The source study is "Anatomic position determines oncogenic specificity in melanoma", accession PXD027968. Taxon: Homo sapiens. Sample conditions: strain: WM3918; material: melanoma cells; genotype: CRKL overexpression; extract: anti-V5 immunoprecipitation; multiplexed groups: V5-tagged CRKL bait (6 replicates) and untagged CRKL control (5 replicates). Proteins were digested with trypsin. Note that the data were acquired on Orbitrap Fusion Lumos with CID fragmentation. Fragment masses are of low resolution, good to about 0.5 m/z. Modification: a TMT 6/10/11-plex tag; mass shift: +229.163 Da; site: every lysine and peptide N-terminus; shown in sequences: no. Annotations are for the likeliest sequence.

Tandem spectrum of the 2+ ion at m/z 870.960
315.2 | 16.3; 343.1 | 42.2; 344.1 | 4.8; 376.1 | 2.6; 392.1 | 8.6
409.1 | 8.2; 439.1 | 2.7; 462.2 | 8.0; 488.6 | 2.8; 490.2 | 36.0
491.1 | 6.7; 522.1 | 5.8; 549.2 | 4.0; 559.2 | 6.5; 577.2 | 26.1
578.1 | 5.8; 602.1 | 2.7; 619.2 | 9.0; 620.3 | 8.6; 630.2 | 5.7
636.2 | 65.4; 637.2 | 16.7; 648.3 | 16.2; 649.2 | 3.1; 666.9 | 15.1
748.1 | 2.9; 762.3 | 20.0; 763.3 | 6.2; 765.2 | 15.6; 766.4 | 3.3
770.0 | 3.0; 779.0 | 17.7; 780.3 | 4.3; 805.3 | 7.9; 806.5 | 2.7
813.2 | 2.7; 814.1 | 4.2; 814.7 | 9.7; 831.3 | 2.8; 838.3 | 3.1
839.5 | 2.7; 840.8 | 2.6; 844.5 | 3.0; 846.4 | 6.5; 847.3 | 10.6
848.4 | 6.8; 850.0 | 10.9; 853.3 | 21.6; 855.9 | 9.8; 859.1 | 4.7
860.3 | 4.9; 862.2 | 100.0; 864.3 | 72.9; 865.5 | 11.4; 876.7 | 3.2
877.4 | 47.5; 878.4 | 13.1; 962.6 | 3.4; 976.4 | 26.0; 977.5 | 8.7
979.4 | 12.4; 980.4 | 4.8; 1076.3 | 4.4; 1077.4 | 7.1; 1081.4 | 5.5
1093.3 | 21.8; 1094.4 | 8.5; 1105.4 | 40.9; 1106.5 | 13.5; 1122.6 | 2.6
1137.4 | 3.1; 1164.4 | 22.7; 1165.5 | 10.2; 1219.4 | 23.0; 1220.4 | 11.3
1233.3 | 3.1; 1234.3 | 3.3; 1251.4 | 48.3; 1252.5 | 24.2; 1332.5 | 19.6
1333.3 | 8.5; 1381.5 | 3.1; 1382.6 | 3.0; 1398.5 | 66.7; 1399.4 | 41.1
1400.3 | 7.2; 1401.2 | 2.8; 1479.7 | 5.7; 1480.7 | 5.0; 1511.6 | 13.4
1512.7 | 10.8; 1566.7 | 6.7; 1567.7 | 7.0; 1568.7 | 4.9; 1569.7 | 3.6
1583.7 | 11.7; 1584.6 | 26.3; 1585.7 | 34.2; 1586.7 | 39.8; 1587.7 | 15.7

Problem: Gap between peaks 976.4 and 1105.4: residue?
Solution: The gap comes to 129.0. The residue that fits is glutamate (E), residue mass 129.0.

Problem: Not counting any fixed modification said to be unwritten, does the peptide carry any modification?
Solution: No.

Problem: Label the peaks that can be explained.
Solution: 862.2 parent-H2O²⁺; 864.3 y7; 1398.5 y12; 636.2 y5; 1251.4 y11; 877.4 b6; 343.1 b1; 1399.4 y12 isotope; 1105.4 b8; 490.2 b2; 577.2 b3; 976.4 b7; 1252.5 y11 isotope; 1219.4 b9; 1164.4 y10; 1093.3 y9; 762.3 b5; 1332.5 b10; 637.2 y5 isotope; 315.2 a1; 648.3 b4; 765.2 y6; 1106.5 b8 isotope; 878.4 b6 isotope; 979.4 y8; 865.5 y7 isotope; 1220.4 b9 isotope; 847.3 y7-NH3; 1165.5 y10 isotope; 619.2 y5-NH3; 977.5 b7 isotope; 392.1 y3-NH3; 1094.4 y9 isotope; 1333.3 b10 isotope; 409.1 y3; 462.2 a2; 1077.4 a8; 1567.7 b12 isotope; 848.4 y7-NH3 isotope; 1566.7 b12; 491.1 b2 isotope; 559.2 b3-H2O; 763.3 b5 isotope; 578.1 b3 isotope; 522.1 y4; 630.2 b4-H2O; 1479.7 b11; 1480.7 b11 isotope; 860.3 b6-NH3; 980.4 y8 isotope; 1076.3 y9-NH3; 549.2 a3; 766.4 y6 isotope; 649.2 b4 isotope; 1381.5 y12-NH3; 1382.6 y12-NH3 isotope

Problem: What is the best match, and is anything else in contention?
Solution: LFSANDVENIFSR [almost certain, 99%]

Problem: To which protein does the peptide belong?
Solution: Son of sevenless homolog 1 (SOS1, Q07889), residues 236 to 248.

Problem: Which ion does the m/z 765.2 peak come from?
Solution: m/z: 765.2 | Ion: y6 | Description: the last 6 residues (ENIFSR), charge 1+

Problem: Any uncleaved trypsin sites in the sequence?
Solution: Missed cleavages: none.

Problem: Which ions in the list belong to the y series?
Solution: y3, y4, y5, y6, y7, y8, y9, y10, y11 and y12.